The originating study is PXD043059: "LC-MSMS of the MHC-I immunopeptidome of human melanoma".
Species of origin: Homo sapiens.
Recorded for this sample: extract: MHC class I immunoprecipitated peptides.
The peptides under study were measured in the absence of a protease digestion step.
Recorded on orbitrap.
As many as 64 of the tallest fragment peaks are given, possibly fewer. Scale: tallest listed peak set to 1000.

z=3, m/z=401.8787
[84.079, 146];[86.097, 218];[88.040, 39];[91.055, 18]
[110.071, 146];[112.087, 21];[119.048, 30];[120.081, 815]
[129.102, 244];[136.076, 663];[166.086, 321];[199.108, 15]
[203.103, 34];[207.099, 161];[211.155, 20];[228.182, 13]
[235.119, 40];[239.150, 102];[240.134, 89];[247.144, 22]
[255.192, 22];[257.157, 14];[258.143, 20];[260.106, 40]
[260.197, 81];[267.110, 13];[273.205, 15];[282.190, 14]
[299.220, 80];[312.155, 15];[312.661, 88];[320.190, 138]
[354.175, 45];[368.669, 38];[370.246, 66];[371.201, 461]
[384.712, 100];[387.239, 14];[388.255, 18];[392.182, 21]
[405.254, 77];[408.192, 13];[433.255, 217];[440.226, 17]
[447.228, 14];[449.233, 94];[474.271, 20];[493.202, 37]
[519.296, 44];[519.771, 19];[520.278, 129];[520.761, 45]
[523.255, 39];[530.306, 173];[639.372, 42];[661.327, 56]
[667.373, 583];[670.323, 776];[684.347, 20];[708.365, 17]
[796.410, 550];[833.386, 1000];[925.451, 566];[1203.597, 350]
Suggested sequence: RYLPHEELF [secure]
Elemental formula: C57H82N14O15
Explained intensity: 47%
Backbone bonds with an ion: 6 of 8
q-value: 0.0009
From protein: Zinc finger protein 45 (ZNF45, Q02386)
Protein positions: 95-103
Organism: Homo sapiens
Measured neutral mass: 1202.614 Da
Order not fixed by the main ion series: R1-L3
Fragment matches: imm L/I (86.097), imm H (110.071), imm R-NH3 (112.087), imm F (120.081), imm Y (136.076), y1 (166.086), int(PH) (235.119), int(HE) (267.110), b3 (433.255), int(PHEE) (493.202), b8++ (519.771), b4 (530.306), a5 (639.372), b5 (667.373), b6 (796.410), b7 (925.451)